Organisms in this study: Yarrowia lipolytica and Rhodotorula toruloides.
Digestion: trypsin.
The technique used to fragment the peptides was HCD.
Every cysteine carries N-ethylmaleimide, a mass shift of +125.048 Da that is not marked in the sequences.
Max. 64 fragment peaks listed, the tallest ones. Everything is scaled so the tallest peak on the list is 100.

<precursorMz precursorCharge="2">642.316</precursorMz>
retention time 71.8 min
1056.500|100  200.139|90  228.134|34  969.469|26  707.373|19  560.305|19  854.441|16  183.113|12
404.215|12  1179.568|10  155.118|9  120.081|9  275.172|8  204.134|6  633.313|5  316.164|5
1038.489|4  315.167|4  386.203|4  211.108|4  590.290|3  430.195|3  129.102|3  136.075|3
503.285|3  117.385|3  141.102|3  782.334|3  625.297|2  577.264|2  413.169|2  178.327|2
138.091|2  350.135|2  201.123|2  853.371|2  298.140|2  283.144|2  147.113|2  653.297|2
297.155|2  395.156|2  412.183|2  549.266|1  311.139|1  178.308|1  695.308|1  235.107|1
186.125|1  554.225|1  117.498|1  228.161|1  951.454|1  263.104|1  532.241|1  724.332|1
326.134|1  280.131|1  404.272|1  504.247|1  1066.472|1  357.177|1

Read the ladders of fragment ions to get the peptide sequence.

A precursor at m/z 642.316 with charge 2+ means a neutral mass of 1282.617 Da.

Series: y; read from: C-terminus; start: water plus a proton (19.018):
y1 147.113: +128.095 = K
y2 204.134: +57.021 = G
y3 275.172: +71.038 = A
y4 404.215: +129.043 = E
y5 503.285: +99.070 = V
y6 560.305: +57.020 = G
y7 707.373: +147.068 = F
y8 854.441: +147.068 = F
y9 969.469: +115.028 = D
y10 1056.500: +87.031 = S
Remaining mass between the last y ion and MH+: 227.12 = a gap consistent with A + R, or L/I + N, or Q + V

b-ion series, N-terminus onward, starting at 1.007 (a proton):
b2 228.134: +227.127 = a gap consistent with A + R, or L/I + N, or Q + V
b3 315.167: +87.033 = S
b4 430.195: +115.028 = D
b5 577.264: +147.069 = F
b6 724.332: +147.068 = F

These steps get as far as <227.127>SDFFGVEAGK, leaving the gaps open.

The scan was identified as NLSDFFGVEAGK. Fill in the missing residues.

Gap 227.127 -> NL (227.127)
Whole peptide: calculated 1282.619 Da, measured 1282.617.

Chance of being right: 0.99
Peak labels: 120.081 [imm(F)], 129.102 [y1-H2O+], 147.113 [y1+], 183.113 [int(LS-H2O)], 186.125 [y2-H2O+], 200.139 [a2+], 201.123 [int(LS)], 204.134 [y2+], 211.108 [b2-NH3+], 228.134 [b2+], 235.107 [int(DF-CO)], 263.104 [int(DF)], 275.172 [y3+], 297.155 [b3-H2O+], 298.140 [b3-NH3+], 315.167 [b3+], 350.135 [int(SDF)], 357.177 [int(GVEA)], 386.203 [y4-H2O+], 404.215 [y4+], 412.183 [b4-H2O+], 413.169 [b4-NH3+], 430.195 [b4+], 503.285 [y5+], 549.266 [a5+], 560.305 [y6+], 577.264 [b5+], 633.313 [parent-H2O++], 707.373 [y7+], 724.332 [b6+], 854.441 [y8+], 951.454 [y9-H2O+], 969.469 [y9+], 1038.489 [y10-H2O+], 1056.500 [y10+]